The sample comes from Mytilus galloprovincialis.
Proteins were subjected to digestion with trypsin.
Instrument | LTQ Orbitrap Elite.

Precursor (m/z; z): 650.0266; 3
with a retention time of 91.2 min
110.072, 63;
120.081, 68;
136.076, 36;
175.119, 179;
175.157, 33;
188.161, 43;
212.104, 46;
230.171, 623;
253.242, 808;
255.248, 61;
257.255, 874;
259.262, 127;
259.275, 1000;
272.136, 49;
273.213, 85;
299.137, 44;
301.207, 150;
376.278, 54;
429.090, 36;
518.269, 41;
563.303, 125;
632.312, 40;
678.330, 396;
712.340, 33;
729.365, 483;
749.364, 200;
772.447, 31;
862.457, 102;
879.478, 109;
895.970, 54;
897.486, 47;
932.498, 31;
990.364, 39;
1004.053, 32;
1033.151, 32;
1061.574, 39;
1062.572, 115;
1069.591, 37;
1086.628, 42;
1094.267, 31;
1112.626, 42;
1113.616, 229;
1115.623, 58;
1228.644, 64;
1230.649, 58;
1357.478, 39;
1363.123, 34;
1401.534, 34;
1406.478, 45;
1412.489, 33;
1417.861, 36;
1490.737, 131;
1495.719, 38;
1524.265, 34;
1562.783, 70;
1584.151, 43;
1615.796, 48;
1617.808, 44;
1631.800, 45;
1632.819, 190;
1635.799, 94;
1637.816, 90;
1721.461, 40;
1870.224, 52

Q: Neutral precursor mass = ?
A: (m/z − 1.00728) × 3 = 1947.058 Da.

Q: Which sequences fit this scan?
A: (tmt)-AFDDALK(tmt)PNSAANR - confident

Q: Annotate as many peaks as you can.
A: 175.119 -> y(1) +R, 518.269 -> y(5), 632.312 -> y(6) +N, 729.365 -> y(7) +P, 1086.628 -> y(8) +K(tmt), 301.207 -> b(1) +(tmt)-A, 563.303 -> b(3) +FD, 678.330 -> b(4) +D, 749.364 -> b(5) +A, 862.457 -> b(6) +L, 272.136 -> y(2)-NH3, 712.340 -> y(7)-NH3, 1069.591 -> y(8)-NH3, 273.213 -> a(1), 299.137 -> int(PNS), 120.081 -> imm(F), 230.171 -> cleaved tag

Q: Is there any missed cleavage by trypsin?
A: No.